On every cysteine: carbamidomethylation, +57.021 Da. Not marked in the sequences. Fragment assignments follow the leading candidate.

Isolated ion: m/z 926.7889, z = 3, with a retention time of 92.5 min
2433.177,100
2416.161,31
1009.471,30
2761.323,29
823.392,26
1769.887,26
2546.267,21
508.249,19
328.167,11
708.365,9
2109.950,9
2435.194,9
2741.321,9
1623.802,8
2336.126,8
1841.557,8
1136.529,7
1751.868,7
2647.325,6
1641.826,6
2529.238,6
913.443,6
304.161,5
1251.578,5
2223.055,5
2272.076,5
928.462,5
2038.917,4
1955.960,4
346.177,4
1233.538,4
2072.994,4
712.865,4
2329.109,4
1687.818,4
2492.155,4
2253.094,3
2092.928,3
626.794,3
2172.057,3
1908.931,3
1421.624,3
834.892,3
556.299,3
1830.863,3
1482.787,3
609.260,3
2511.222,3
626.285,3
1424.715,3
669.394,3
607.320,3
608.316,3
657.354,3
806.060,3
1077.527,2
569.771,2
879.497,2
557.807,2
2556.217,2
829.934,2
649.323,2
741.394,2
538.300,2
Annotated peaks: y2 +ER 304.161, y4 +GF 508.249, y5 +V 607.320, y6 +T 708.365, y7 +D 823.392, y8 +W 1009.471, y10 +NQ 1251.578, y10(2+) 626.285, y17 2038.917, y18 +A 2109.950, y19 +I 2223.055, y20 +L 2336.126, y21 +P 2433.177, y22 +L 2546.267, y23 +T 2647.325, b3 +MTL 346.177, b6 +PLI 669.394, b10(2+) 556.299, b15 1641.826, b16 +Q 1769.887, b17 +W 1955.960, b19 +DT 2172.057, y12-H2O 1421.624, y18-NH3 2092.928, y21-NH3 2416.161, y22-NH3 2529.238, b3-H2O 328.167, b5-H2O 538.300, b15-H2O 1623.802, b16-H2O 1751.868, b19-H2O(2+) 1077.527, b20-H2O 2253.094
Peptide candidates:
1. MTLPLIAAHYLDSTNQWDTVGFER (confidence 99%)
Modifications: none
Chemical formula: C125H188N32O38S
Calculated mass: 2777.3483 Da
Error: -1.2 ppm
Neutral mass: 2777.345 Da

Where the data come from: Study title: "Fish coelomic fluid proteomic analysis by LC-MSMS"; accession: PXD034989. Cleaved with trypsin. Data were collected on timsTOF Pro.